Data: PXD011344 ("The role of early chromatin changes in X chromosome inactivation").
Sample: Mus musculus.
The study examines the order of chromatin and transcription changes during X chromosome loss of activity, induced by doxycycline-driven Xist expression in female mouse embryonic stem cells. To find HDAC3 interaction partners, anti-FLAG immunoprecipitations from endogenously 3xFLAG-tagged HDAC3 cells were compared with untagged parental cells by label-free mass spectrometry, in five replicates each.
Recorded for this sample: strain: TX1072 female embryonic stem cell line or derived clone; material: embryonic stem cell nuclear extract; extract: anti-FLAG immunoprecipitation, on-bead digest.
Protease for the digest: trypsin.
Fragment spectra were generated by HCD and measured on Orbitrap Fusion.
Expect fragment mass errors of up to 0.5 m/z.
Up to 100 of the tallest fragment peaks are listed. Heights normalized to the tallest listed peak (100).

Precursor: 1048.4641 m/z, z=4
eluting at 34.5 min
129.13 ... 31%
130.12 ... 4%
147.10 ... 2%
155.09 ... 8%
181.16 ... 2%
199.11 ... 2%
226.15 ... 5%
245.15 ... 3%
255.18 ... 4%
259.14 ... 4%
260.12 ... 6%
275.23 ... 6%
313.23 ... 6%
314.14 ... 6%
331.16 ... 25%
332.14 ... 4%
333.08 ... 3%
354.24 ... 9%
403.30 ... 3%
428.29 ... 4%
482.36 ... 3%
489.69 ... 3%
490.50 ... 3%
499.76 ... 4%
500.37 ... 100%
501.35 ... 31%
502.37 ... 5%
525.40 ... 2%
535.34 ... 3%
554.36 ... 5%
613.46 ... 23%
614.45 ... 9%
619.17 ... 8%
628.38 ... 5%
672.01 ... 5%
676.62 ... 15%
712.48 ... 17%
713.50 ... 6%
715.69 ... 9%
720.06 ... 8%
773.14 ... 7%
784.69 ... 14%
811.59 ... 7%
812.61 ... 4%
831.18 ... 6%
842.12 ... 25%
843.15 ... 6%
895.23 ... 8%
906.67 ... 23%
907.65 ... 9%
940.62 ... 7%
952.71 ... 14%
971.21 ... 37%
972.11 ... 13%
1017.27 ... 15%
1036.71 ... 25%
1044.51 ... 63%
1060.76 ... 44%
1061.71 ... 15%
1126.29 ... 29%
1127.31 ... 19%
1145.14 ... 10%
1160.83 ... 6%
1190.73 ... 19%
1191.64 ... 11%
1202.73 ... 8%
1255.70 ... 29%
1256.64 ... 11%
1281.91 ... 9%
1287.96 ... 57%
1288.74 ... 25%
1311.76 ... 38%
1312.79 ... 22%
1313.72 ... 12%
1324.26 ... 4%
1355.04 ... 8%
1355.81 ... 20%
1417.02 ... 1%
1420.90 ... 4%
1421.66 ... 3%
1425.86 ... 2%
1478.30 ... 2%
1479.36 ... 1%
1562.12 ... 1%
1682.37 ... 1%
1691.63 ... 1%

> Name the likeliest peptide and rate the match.
KMAPPPKEVEEDSEDEEMSEDEDDSSGEEEVVIPQKK
Confidence in the match: high, 99%

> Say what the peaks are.
500.37 is y(4) | 1287.96 is y(34)^3 | 1060.76 is y(19)^2 | 971.21 is b(17)^2 | 129.13 is y(1)-18 | 501.35 is y(4)+i | 1255.70 is y(11) | 1126.29 is y(20)^2 | 842.12 is b(15)^2 | 331.16 is b(3) | 1036.71 is b(18)^2 | 906.67 is b(16)^2 | 613.46 is y(5) | 1190.73 is y(21)^2 | 712.48 is y(6) | 676.62 is b(12)^2 | 1017.27 is y(18)^2 | 952.71 is y(17)^2 | 784.69 is b(14)^2 | 1256.64 is y(11)+i | 614.45 is y(5)+i | 1281.91 is y(34)-18^3 or y(34)-17^3 | 715.69 is y(13)^2 | 619.17 is b(11)^2 | 720.06 is b(13)^2 | 940.62 is y(8) | 811.59 is y(7) | 773.14 is y(14)^2 | 313.23 is b(3)-18 | 275.23 is y(2) | 713.50 is y(6)+i | 260.12 is b(2) | 554.36 is b(10)^2 | 628.38 is y(11)^2 | 672.01 is y(12)^2 | 812.61 is y(7)+i | 1324.26 is b(23)^2 | 1420.90 is y(25)^2 | 428.29 is b(4) | 482.36 is y(4)-18 | 403.30 is y(3) | 535.34 is y(9)^2 | 525.40 is b(5) | 147.10 is y(1)

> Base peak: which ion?
Assignment for m/z 500.37: y(4), i.e. the last 4 residues (PQKK), charge 1+.